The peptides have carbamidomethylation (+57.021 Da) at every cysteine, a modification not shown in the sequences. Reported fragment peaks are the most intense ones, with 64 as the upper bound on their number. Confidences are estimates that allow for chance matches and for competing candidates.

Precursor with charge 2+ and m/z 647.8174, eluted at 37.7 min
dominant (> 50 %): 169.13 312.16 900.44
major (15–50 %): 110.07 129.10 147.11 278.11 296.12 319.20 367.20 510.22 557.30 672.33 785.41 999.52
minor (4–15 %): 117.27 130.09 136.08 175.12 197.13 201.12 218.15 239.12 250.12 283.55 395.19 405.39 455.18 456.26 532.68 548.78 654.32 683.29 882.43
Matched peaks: 147.11 y1+ +K; 218.15 y2+ +A; 319.20 y3+ +T; 456.26 y4+ +H; 557.30 y5+ +T; 672.33 y6+ +D; 785.41 y7+ +I; 900.44 y8+ +D; 999.52 y9+ +V; 548.78 y10++ +P; 296.12 b3+ +[Gln->pyro-Glu]-QSP; 395.19 b4+ +V; 510.22 b5+ +D; 129.10 y1-H2O+; 130.09 y1-NH3+; 201.12 y2-NH3+; 654.32 y6-H2O+; 882.43 y8-H2O+; 278.11 b3-H2O+; 367.20 a4+; 169.13 int(PV-CO); 197.13 int(PV); 312.16 int(PVD); 455.18 int(DTHT); 110.07 immonium H
Top candidate: [Gln->pyro-Glu]-QSPVDIDTHTAK, high
PTMs: cyclisation to pyroglutamate on the N-terminus; Chemical formula: C55H87N15O21; Calculated mass: 1293.6201 Da; Mass error: +0.1 ppm; Bond coverage: 10 of 11; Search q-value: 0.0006; Source protein: Carbonic anhydrase 2 (CA2, P00918); Protein positions: 28-39; Taxon: Homo sapiens; Stretches of unproven order: Q1-S2

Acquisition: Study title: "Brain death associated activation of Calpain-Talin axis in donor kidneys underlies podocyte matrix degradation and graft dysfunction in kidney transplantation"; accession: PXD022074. The sample was obtained from Homo sapiens. The sample: run type: fraction series; material: kidney cortex biopsy, pooled; fraction: gel slice 18. The digest was prepared with trypsin. Acquisition was done on Q Exactive HF.